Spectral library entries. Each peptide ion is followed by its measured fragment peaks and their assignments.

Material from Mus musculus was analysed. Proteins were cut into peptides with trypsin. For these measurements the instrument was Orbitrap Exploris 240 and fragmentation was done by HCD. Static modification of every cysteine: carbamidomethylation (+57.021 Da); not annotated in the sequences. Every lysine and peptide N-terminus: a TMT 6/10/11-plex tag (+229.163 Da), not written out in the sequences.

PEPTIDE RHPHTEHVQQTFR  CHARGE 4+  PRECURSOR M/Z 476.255
110.071	100	imm(H)
112.087	5	imm(R-17)
115.086	6	?
120.081	9	imm(F)
158.092	8	y1-17
175.119	25	y1
210.025	16	?
217.957	8	?
220.926	5	?
230.170	29	cleaved tag
231.939	5	?
235.967	5	?
249.950	18	?
262.936	10	?
264.932	8	?
265.945	20	?
265.959	21	?
267.960	88	?
296.923	8	?
298.920	23	?
305.160	7	y2-17
314.547	15	?
322.187	9	y2
330.860	5	?
331.174	8	y5-18^2
335.862	8	?
335.881	12	?
344.249	6	?
360.200	6	?
360.871	6	?
366.203	35	?
371.240	5	?
375.535	10	b7^3
376.275	95	?
379.224	8	b4^2
386.271	6	b1
407.735	9	?
420.744	5	b5-18^2
423.234	12	y3
429.748	7	b5^2
447.221	6	?
454.261	5	?
458.279	7	?
459.952	6	?
472.000	6	precursor-17^4
472.255	9	precursor-17^4 13C
480.272	29	?
485.757	7	b6-17^2
494.269	73	b6^2
504.793	10	?
506.303	7	b2-17
534.266	9	y4-17
539.795	6	?
540.289	7	?
548.801	51	?
551.293	32	y4
554.287	8	b7-17^2
562.798	60	b7^2
598.337	8	?
612.333	8	b8^2
662.324	22	y5-17
679.351	46	y5
778.420	10	y6
987.530	10	b6
How sure: 99%

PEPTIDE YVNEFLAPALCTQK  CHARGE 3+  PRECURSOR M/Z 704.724
110.071	16	?
120.081	100	imm(F)
133.043	4	imm(C(cam))
136.076	16	imm(Y)
141.102	14	internal AP-28
169.097	30	internal AP
175.119	8	?
216.098	4	?
230.170	28	cleaved tag
233.165	7	internal FL-28
240.134	4	internal APA
261.159	3	internal FL
262.151	3	?
282.181	8	internal LAP
368.197	4	?
376.275	34	y1
393.233	8	b1
399.259	4	?
430.285	5	?
459.240	11	?
487.307	4	y2-17
489.360	3	?
492.302	8	b2
503.293	4	?
504.334	16	y2
523.795	7	y7^2
547.323	4	?
571.340	5	?
586.412	38	?
590.325	10	?
605.381	28	y3
606.344	11	b3
622.302	18	?
656.389	5	?
684.423	12	?
707.391	7	a4
733.482	5	?
735.386	61	b4
741.904	4	?
753.388	21	?
756.518	3	?
765.412	28	y4
769.370	10	?
790.937	4	?
797.508	17	?
854.459	10	a5
856.403	3	?
878.495	13	y5
882.455	49	b5
896.575	10	?
905.445	7	?
909.476	10	?
926.515	3	?
927.014	5	?
949.531	7	y6
967.543	3	a6
971.430	25	?
995.540	22	b6
995.643	4	?
996.531	12	?
1046.585	16	y7
1066.576	19	b7
1117.626	4	y8
1262.550	5	?
How sure: 99%

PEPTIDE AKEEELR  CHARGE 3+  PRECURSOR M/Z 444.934
110.071	33	?
112.087	9	imm(R-17)
115.086	7	?
116.070	9	?
120.081	4	?
133.043	4	?
136.075	8	?
149.045	27	?
156.113	4	?
158.092	12	y1-17
167.055	14	?
173.149	5	?
175.119	61	y1
176.159	5	?
223.063	6	?
225.043	8	?
230.169	45	cleaved tag
268.181	4	?
271.176	7	y2-17
288.203	61	y2
301.207	6	b1
324.986	10	?
329.736	5	b2^2
341.017	43	?
343.254	5	?
345.259	6	?
359.028	100	?
376.275	22	?
394.258	14	b3^2
417.244	7	y3
417.595	6	?
422.768	8	?
426.291	9	?
447.312	8	?
458.778	37	b4^2
475.343	6	?
503.265	5	?
509.302	50	?
516.797	8	y6^2
523.299	83	b5^2
546.287	7	y4
552.316	17	?
558.344	6	?
565.844	10	?
576.389	7	?
579.323	7	?
579.824	9	?
580.340	6	?
580.827	11	?
587.835	27	?
588.332	49	?
588.834	56	?
589.337	69	?
616.351	5	internal KEE
617.846	5	?
675.331	5	y5
888.466	7	?
889.467	8	?
890.472	10	?
1016.535	6	?
1018.530	9	?
1020.535	10	?
1022.558	16	?
1024.550	7	?
How sure: 99%

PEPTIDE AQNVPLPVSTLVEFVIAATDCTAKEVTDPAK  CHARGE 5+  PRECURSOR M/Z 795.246
120.080	18	imm(F)
169.133	16	internal VP-28
183.149	10	internal PL-28
197.128	11	internal VP
211.144	8	internal PL
229.118	5	internal VE
230.169	11	cleaved tag
266.149	6	internal PVS-18
272.157	7	?
272.686	15	y3^2
284.160	11	internal PVS
299.181	7	?
307.695	12	?
321.692	17	?
349.186	8	?
367.197	10	?
370.218	10	?
376.186	7	internal VEF
376.275	16	y1
385.207	4	internal PVST
429.265	14	b2
447.312	8	y2
475.287	8	?
480.280	6	?
498.291	7	internal PVSTL
515.313	4	a3
524.820	8	?
543.308	78	b3
544.365	100	y3
597.359	7	internal PVSTLV
609.856	4	?
614.382	16	a4
642.376	84	b4
659.391	13	y4
666.396	11	?
673.408	7	y8^2
708.926	8	y9^2
726.401	10	?
739.428	5	b5
759.451	7	y10^2
760.440	19	y5
824.517	8	a6
839.465	18	y11^2
852.513	66	b6
859.509	4	y6
873.472	12	?
896.977	10	y12^2
936.537	5	?
947.502	18	y13^2
972.538	8	?
974.526	6	?
983.021	16	y14^2
988.552	5	y7
1018.539	20	y15^2
1048.634	5	b8
1075.081	12	y16^2
1125.117	6	?
1134.565	6	?
1198.150	4	y18^2
1262.667	5	y19^2
1350.637	5	?
1421.677	6	?
1492.712	7	?
1605.798	4	?
How sure: 99%

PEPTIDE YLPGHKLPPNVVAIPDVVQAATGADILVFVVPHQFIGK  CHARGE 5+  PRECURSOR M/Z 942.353
110.071	5	imm(H)
120.081	7	imm(F)
136.075	9	imm(Y)
200.103	5	internal QA
213.087	24	internal PD
230.169	11	cleaved tag
235.119	11	internal PH
284.160	7	?
312.155	39	internal PDV
342.203	5	internal DIL
345.140	11	internal TGAD
357.177	6	internal GADI
376.275	7	y1
383.228	8	?
393.233	7	b1
408.224	6	internal PPNV
411.223	13	internal PDVV
433.297	14	y2
473.329	8	?
479.788	6	y6^2
506.318	12	b2
507.292	7	internal PPNVV
525.986	21	b10^3
528.314	22	y7^2
539.283	8	internal PDVVQ
546.381	8	y3
549.678	12	?
550.011	15	?
559.008	46	b11^3
577.854	14	b6^2
578.325	12	?
582.699	9	?
592.030	32	b12^3
615.709	70	b13^3
634.400	50	b7^2
653.406	9	b14^3
691.414	6	?
693.450	19	y4
700.916	6	y10^2
750.951	5	?
770.425	6	?
770.927	15	?
788.473	17	b10^2
821.511	16	y5
824.010	9	?
824.512	11	?
827.467	11	?
838.009	28	b11^2
887.544	34	b12^2
892.993	5	?
923.061	87	b13^2
958.571	11	y6
965.610	6	?
979.603	79	b14^2
985.582	8	?
1055.620	100	y7
1085.642	7	b16^2
1154.691	24	?
1184.717	6	b18^2
1253.756	13	y9
1267.795	20	b7
1400.827	19	y10
1499.897	8	y11
1612.987	6	y12
How sure: 99%